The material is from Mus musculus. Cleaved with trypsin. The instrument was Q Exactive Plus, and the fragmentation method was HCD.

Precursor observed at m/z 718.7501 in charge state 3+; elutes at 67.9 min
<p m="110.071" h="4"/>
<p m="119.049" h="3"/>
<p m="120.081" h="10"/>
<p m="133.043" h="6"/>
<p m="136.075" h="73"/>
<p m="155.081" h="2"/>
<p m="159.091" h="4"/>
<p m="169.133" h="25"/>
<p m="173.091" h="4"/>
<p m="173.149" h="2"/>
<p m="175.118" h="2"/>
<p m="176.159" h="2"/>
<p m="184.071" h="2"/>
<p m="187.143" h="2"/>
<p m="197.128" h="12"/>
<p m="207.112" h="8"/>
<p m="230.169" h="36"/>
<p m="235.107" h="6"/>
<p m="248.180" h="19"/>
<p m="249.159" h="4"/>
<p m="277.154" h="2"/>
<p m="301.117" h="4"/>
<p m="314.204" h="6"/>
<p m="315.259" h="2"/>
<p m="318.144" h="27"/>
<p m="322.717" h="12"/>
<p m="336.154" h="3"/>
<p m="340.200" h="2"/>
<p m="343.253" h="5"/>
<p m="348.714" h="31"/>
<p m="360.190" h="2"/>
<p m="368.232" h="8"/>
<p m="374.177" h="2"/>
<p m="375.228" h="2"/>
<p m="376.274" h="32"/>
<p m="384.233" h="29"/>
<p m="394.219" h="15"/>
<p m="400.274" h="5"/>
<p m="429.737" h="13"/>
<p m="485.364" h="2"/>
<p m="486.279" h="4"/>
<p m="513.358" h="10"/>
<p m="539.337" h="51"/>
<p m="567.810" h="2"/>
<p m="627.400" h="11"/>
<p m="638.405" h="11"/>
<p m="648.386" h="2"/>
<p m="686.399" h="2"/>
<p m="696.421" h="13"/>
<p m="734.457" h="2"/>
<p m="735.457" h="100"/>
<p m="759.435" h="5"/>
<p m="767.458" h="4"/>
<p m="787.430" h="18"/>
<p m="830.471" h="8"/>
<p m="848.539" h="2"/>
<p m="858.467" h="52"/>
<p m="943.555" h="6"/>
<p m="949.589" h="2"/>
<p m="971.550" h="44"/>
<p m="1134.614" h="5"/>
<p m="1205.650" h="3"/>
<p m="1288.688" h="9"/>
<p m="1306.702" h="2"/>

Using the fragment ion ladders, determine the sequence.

A neutral mass of 2153.228 Da follows from the precursor at m/z 718.7501 with charge 3+.

y ions: C-terminus first, starting mass water plus a proton (19.018):
y1 376.274: +357.256 = K(+229.16)
y2 539.337: +163.063 = Y
y3 638.405: +99.068 = V
y4 735.457: +97.052 = P
y5 848.539: +113.082 = L/I
y6 949.589: +101.050 = T
Taking the last y ion from MH+ leaves 1204.65 = a gap of unknown composition

Take a proton (1.007) as the start and read the b series from the N-terminus:
b1 343.253: +342.246 = L/I with the terminal +229.16
b2 400.274: +57.021 = G
b3 513.358: +113.084 = L/I
b4 627.400: +114.042 = N
b5 787.430: +160.030 = C(+57.02)
b6 858.467: +71.037 = A
b7 971.550: +113.083 = L/I
b8 1134.614: +163.064 = Y
b9 1205.650: +71.036 = A
b10 1306.702: +101.052 = T

Matched peptide: (+229.16)-LGLNC(+57.02)AIYATIPVYK(+229.16). Calculated mass: 2153.232 Da. The masses do not tell L from I, so that choice is not read from the ladders.

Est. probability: 0.99
Identified fragments: 133.04 (immonium C(cam)); 136.08 (immonium Y); 155.08 (AT-18 internal); 169.13 (PV-28 internal); 173.09 (AT internal); 197.13 (PV internal); 207.11 (YA-28 internal); 230.17 (cleaved tag); 235.11 (YA internal); 249.16 (IY-28 internal); 277.15 (IY internal); 315.26 (a_1); 318.14 (YAT-18 internal); 336.15 (YAT internal); 343.25 (b_1); 360.19 (PVY internal); 368.23 (y_4^2); 376.27 (y_1); 400.27 (b_2); 485.36 (a_3); 513.36 (b_3); 539.34 (y_2); 627.40 (b_4); 638.41 (y_3); 735.46 (y_4); 759.44 (a_5); 787.43 (b_5); 830.47 (a_6); 848.54 (y_5); 858.47 (b_6); 943.56 (a_7); 949.59 (y_6); 971.55 (b_7); 1134.61 (b_8); 1205.65 (b_9); 1288.69 (b_10-18); 1306.70 (b_10)